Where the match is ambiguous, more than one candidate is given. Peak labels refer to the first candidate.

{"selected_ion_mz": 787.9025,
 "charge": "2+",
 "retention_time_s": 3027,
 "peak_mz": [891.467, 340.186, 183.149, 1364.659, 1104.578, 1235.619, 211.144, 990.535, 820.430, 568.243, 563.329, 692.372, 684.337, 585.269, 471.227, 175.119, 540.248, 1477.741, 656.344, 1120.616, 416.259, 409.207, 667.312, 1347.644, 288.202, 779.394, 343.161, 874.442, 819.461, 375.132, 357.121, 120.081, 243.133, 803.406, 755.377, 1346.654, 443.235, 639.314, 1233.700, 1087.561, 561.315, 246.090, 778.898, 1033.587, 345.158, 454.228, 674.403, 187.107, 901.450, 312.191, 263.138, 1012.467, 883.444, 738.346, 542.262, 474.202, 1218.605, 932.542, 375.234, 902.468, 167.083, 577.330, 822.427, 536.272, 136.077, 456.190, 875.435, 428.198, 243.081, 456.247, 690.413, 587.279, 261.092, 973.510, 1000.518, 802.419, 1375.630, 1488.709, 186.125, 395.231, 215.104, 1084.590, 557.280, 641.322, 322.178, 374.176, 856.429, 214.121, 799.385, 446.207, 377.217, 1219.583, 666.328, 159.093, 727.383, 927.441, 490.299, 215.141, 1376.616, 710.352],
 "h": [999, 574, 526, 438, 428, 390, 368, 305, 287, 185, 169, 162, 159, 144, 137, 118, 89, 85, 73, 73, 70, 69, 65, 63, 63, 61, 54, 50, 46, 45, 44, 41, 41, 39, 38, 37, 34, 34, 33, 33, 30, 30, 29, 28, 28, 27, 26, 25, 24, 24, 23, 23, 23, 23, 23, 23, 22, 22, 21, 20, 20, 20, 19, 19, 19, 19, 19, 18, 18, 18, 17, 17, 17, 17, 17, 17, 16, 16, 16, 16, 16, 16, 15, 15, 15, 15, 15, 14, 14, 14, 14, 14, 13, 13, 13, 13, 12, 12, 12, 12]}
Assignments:
175.119 → y1
288.202 → y2
416.259 → y3
563.329 → y4
692.372 → y5
820.430 → y6
891.467 → y7
990.535 → y8
1104.578 → y9
1235.619 → y10
1364.659 → y11
1477.741 → y12
211.144 → b2
340.186 → b3
471.227 → b4
585.269 → b5
684.337 → b6
755.377 → b7
1012.467 → b9
802.419 → y6-18
803.406 → y6-17
874.442 → y7-17
973.510 → y8-17
1087.561 → y9-17
1346.654 → y11-18
1347.644 → y11-17
322.178 → b3-18
568.243 → b5-17
666.328 → b6-18
667.312 → b6-17
738.346 → b7-17
183.149 → a2
312.191 → a3
656.344 → a6
727.383 → a7
778.898 → prec-18^2
779.394 → prec-17^2
186.125 → int NV-28
214.121 → int NV
215.141 → int LE-28
243.081 → int EM-18
243.133 → int LE
246.090 → int MN
261.092 → int EM
345.158 → int MNV
357.121 → int EMN-18
374.176 → int LEM
375.132 → int EMN
474.202 → int EMNV
120.081 → imm F
Assignment: PLEMNVAQEFQLR
Match confidence: firm, 99%
Close rivals: none
PTMs: none
Chemical formula: C69H111N19O21S
Source protein: Interleukin-12 receptor subunit beta-1 (IL12RB1, P42701)
Residues: 199-211
Species: Homo sapiens
Residues the ladder does not order: none

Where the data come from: Organism(s): Homo sapiens. Ion dissociation was performed by HCD.